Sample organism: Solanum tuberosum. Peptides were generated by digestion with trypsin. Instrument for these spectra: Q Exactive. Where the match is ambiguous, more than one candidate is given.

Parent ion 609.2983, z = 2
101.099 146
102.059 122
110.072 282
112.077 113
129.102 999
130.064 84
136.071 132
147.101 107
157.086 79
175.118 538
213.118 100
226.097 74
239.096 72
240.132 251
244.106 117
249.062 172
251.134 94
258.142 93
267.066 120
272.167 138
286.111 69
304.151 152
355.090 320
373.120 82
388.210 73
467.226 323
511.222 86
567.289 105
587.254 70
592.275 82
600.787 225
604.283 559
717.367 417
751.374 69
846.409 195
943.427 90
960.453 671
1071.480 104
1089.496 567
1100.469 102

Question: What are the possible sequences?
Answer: {"KENELHYER": "firm"}

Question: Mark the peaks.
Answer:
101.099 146 ?
102.059 122 ?
110.072 282 immonium H
112.077 113 ?
129.102 999 ?
130.064 84 ?
136.071 132 ?
147.101 107 ?
157.086 79 ?
175.118 538 y1
213.118 100 ?
226.097 74 ?
239.096 72 ?
240.132 251 b2-H2O
244.106 117 ?
249.062 172 ?
251.134 94 ?
258.142 93 b2
267.066 120 ?
272.167 138 ?
286.111 69 ?
304.151 152 ?
355.090 320 ?
373.120 82 ?
388.210 73 ?
467.226 323 y3
511.222 86 ?
567.289 105 ?
587.254 70 y4-NH3
592.275 82 ?
600.787 225 p-NH3^2
604.283 559 y4
717.367 417 y5
751.374 69 b6
846.409 195 y6
943.427 90 y7-NH3
960.453 671 y7
1071.480 104 y8-H2O
1089.496 567 y8
1100.469 102 ?

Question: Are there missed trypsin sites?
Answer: The number of missed sites is 1: after K1.